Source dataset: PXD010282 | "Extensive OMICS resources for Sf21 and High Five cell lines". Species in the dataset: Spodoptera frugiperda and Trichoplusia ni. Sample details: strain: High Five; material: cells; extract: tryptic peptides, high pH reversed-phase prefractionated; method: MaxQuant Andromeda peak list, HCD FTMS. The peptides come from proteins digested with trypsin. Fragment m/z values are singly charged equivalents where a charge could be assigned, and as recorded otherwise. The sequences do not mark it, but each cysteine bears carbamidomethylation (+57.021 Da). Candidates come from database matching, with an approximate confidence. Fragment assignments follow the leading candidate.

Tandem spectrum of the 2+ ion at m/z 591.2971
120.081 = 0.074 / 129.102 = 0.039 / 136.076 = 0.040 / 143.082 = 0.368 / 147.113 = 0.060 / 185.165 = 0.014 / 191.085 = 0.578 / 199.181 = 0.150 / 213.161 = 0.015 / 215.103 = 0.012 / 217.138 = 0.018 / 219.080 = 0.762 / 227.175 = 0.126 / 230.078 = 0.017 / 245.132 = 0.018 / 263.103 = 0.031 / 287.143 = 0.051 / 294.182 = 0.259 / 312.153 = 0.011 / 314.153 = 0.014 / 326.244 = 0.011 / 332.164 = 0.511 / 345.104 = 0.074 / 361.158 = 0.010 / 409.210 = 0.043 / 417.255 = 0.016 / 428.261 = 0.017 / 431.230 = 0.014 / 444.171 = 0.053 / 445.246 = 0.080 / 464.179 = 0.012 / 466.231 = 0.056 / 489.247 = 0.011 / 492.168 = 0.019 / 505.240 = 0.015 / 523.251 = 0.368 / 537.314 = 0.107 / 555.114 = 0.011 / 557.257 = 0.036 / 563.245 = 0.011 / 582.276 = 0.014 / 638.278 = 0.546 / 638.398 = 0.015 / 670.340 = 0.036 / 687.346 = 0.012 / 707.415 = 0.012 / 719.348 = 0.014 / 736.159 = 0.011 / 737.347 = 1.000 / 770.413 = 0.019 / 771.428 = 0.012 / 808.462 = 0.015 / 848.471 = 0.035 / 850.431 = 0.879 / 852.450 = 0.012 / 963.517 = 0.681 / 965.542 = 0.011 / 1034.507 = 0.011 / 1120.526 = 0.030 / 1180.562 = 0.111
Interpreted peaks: y1+ 147.113, y2+ 294.182, y3+ 409.210, y4+ 466.231, y5+ 523.251, y6+ 638.278, y7+ 737.347, y8+ 850.431, y9+ 963.517, b2+ 219.080, b3+ 332.164, b4+ 445.246, y1-H2O+ 129.102, y5-H2O+ 505.240, b3-H2O+ 314.153, a2+ 191.085, a4+ 417.255, int(LV-CO) 185.165, int(LL-CO) 199.181, int(LV) 213.161, int(VD) 215.103, int(ML-CO) 217.138, int(LL) 227.175, int(DGG) 230.078, int(ML) 245.132, int(DF) 263.103, int(LLV) 326.244, int(DGGD) 345.104, imm F 120.081
What it could be:
1. SMLLVDGGDFK | 99%
Modifications: none
Theoretical neutral mass: 1180.5798 Da
Protein match: 5-oxoprolinase (LOC113494140, A0A7E5VIG4)
Species: Trichoplusia ni
Precursor neutral mass: 1180.580 Da
Order taken from the database: S1-M2